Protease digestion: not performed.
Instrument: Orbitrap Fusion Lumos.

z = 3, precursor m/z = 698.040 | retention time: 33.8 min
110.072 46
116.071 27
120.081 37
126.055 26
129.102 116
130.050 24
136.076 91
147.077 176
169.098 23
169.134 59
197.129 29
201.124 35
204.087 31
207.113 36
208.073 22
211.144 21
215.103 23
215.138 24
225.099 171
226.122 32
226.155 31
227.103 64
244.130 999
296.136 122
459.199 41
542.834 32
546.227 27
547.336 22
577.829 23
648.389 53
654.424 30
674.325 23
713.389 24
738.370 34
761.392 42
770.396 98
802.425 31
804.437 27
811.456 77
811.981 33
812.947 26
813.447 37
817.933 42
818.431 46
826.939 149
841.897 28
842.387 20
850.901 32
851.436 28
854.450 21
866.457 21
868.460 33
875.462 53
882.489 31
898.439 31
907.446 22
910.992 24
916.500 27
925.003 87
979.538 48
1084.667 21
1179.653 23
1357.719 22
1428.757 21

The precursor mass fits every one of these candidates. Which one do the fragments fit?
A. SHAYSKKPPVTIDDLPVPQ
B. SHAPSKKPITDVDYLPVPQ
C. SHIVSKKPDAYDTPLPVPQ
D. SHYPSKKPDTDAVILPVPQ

A, which is SHAYSKKPPVTIDDLPVPQ. Number of matched b and y ions: 12 for A, 8 for B, 8 for C and 7 for D.

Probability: 99%
Peak labels: y2 at 244.13; y1 at 147.08; b2 at 225.10; b15++ at 826.94; b3 at 296.14; b14++ at 770.40; immonium Y at 136.08; b17++ at 925.00; y2-NH3 at 227.10; internal-PV-CO at 169.13; b16++ at 875.46; b15-NH3++ at 818.43; immonium H at 110.07; b14-H2O++ at 761.39; b15-H2O++ at 817.93; b4 at 459.20; internal-VT at 201.12; b7 at 802.43; internal-KP at 226.16; internal-PV at 197.13; b5 at 546.23; y1-NH3 at 130.05; internal-TI at 215.14; b6 at 674.33; b16-H2O++ at 866.46; internal-LP at 211.14